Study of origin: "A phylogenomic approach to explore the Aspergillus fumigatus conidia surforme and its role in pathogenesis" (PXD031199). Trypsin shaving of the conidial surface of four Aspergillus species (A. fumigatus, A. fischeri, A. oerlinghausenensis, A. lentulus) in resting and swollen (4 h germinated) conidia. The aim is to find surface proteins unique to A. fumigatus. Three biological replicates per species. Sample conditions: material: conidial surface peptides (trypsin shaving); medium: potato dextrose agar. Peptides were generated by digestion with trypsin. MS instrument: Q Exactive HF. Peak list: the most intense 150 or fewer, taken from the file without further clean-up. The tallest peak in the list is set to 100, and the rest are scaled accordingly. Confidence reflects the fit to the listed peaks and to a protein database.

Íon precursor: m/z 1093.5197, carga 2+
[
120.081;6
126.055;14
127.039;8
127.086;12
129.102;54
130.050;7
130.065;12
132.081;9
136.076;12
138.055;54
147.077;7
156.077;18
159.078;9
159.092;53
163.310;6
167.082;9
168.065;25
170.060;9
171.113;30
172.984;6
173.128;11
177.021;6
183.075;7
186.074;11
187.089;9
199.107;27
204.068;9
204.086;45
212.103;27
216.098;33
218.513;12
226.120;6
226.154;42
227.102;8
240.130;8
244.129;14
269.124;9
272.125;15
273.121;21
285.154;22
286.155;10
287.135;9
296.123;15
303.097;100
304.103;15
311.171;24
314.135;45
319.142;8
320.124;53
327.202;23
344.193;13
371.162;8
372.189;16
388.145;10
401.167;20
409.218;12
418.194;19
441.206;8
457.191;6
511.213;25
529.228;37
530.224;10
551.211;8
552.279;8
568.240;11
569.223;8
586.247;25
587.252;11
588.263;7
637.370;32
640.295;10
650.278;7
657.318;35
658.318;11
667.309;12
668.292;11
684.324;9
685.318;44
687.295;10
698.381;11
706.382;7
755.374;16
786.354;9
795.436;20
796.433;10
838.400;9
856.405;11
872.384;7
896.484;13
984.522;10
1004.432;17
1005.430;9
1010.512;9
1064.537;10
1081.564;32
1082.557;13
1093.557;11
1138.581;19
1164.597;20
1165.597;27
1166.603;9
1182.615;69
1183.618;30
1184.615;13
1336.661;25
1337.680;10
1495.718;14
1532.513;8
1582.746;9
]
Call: TPKPNVSATNATPTDSQGVWD 99%
Mods: none
Mass error: -1.8 ppm
Neutral mass: 2185.025 Da
Order taken from the database: T1-P2, P4-V6, S7-A8, N10-A11, P13-V19, W20-D21
Labelled peaks:
320.124: y2
1004.432: y9
199.107: b2
327.202: b3
637.370: b6
795.436: b8
896.484: b9
1081.564: b11
1182.615: b12
706.382: b7-H2O
1064.537: b11-NH3
1164.597: b12-H2O
171.113: a2
269.124: ATN-H2O internal
273.121: SQG internal
285.154: QGV internal
287.135: ATN internal
296.123: PTD-H2O internal
311.171: PNV internal
314.135: PTD internal
372.189: NVSA internal
388.145: DSQG internal
401.167: PTDS internal
529.228: PTDSQ internal
586.247: PTDSQG internal
159.092: imm(W)
587.252: PTDSQG internal iso1
796.433: b8 iso1
1005.430: y9 iso1
1165.597: b12-H2O iso1
1166.603: b12-H2O iso2
1183.618: b12 iso1
1184.615: b12 iso2